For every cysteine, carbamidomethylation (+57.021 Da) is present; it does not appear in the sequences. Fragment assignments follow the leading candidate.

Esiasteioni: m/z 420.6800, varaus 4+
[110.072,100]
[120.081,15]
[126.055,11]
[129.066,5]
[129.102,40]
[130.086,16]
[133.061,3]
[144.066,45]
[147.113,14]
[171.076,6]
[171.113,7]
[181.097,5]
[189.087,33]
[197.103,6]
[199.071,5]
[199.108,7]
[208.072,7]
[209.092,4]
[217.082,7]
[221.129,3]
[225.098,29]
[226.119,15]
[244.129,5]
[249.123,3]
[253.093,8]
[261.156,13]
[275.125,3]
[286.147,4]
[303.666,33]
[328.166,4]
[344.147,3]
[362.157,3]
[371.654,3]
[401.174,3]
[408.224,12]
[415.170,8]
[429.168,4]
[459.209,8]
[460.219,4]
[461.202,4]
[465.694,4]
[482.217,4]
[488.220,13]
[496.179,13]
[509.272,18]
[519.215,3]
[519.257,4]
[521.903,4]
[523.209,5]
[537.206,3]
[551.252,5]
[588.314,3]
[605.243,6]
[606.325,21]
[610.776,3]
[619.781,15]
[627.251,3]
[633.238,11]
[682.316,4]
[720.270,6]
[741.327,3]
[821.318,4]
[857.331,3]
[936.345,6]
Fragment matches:
147.113	y1
261.156	y2
408.224	y3
509.272	y4
606.325	y5
303.666	y5++
551.252	y9++
619.781	y10++
459.209	y11+++
488.220	y12+++
521.903	y13+++
217.082	b2
821.318	b7
936.345	b8
537.206	b9++
129.102	y1-H2O
130.086	y1-NH3
244.129	y2-NH3
588.314	y5-H2O
610.776	y10-H2O++
199.071	b2-H2O
627.251	b11-H2O++
189.087	a2
171.113	int(PT-CO)
181.097	int(PT-H2O)
197.103	int(SH-CO)
199.108	int(PT)
221.129	int(TF-CO)
225.098	int(SH)
249.123	int(TF)
253.093	int(HD)
275.125	int(HH)
344.147	int(SHH-H2O)
362.157	int(SHH)
460.219	int(PTFN)
496.179	int(HDQD)
110.072	imm(H)
120.081	imm(F)
Suggested sequence: DTSHHDQDHPTFNK selected as M+1 - 90%
Molecular formula: C70H99N23O26 | Calculated monoisotopic mass: 1677.7132 Da | Protein: Alpha-1-antitrypsin (SERPINA1, P01009) | Order not shown by the fragments: D6-Q7

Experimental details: This sample is of Homo sapiens origin. Sample conditions: material: blood plasma; clinical group: obesity; extract: undepleted plasma digest. Acquired with HCD fragmentation.